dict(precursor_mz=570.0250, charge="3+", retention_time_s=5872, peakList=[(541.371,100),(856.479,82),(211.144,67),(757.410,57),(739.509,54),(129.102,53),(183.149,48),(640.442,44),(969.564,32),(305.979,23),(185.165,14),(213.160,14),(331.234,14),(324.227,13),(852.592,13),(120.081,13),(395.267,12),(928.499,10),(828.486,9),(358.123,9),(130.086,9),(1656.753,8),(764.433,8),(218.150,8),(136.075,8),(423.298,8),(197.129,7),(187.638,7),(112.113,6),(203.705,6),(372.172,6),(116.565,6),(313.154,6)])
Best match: KLSEELGVIVVPIIAK
Chance of being right: 90%
Elemental formula: C80H142N18O22
Theoretical neutral mass: 1707.0546 Da
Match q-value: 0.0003
Protein match: Ferrous iron transport protein B (feoB2, Q180B7)
Precursor neutral mass: 1707.053 Da
Identified fragments: 129.10 y1-H2O+, 130.09 y1-NH3+, 183.15 int. PI-CO, 185.17 int. VI-CO, 197.13 int. VP, 211.14 int. PI, 213.16 int. VI, 218.15 y2+, 324.23 int. PII, 331.23 y3+, 395.27 int. PIIA, 423.30 int. VPII, 541.37 y5+, 640.44 y6+, 739.51 y7+, 757.41 b7+, 828.49 a8+, 852.59 y8+, 856.48 b8+, 969.56 b9+

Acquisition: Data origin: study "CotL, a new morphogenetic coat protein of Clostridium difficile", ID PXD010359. Taxon: Clostridioides difficile 630. Spore protein pellets in 8 M urea/100 mM NH4HCO3, sonicated, reduced (TCEP), alkylated (iodoacetamide), digested with Lys-C then trypsin, C18 desalted; nLC-1000 coupled to Q Exactive HF, DDA. The sample: strain: 630; material: spores; extract: total spore proteins, urea 8 M. Peptides were produced with trypsin as the protease. Setup: Q Exactive HF, HCD.